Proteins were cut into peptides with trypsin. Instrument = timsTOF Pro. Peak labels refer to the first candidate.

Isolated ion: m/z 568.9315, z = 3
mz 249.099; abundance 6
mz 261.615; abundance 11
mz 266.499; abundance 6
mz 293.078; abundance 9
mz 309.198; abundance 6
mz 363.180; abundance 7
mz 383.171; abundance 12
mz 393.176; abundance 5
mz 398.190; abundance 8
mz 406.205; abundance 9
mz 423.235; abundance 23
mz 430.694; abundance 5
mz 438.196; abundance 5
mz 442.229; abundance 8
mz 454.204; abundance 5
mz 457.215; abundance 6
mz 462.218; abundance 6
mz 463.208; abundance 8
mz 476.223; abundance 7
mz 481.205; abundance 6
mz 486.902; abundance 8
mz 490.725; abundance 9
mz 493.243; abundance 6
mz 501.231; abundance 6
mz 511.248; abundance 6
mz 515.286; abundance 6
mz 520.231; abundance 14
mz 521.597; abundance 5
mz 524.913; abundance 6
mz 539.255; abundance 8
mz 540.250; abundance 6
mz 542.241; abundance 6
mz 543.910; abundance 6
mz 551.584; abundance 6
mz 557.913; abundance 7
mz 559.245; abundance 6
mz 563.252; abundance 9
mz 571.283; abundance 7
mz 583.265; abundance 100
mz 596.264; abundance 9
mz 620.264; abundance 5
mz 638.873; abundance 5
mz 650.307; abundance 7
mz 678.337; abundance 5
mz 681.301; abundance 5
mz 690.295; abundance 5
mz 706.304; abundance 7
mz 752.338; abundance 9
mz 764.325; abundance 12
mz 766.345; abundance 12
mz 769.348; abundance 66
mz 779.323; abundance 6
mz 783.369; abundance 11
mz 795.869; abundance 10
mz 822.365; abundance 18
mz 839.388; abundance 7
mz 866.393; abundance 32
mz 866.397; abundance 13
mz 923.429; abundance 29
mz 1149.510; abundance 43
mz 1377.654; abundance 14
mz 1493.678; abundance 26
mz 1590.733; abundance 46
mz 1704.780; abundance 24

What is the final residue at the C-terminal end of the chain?
Arginine, R.

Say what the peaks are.
423.24 y3 | 583.27 y4 | 769.35 y5 | 866.40 y6 | 923.43 y7 | 462.22 y7++ | 1149.51 y9 | 1493.68 y12 | 1590.73 y13 | 795.87 y13++ | 839.39 b8 | 406.21 y3-NH3 | 438.20 b4-NH3 | 383.17 b7-NH3++ | 822.37 b8-NH3 | 706.30 b12-H2O++ | 563.25 parent-NH3+++ | 1704.78 parent | 442.23 int(PDKT)

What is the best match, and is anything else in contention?
NPDKTPEGPWC[Carbamidomethyl]FTR - near certain

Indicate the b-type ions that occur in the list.
b8.

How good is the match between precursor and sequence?
The deviation from the calculated m/z of 568.9315 is 0.0 ppm.

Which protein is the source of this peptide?
Prothrombin (LOC100136077, A0A8C7U7A7, Oncorhynchus mykiss), residues 178 to 191; it is shared, with other genes numbering 7.

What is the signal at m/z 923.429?
That's y7 at m/z 923.429, in other words the last 7 residues (GPWCFTR), charge 1+.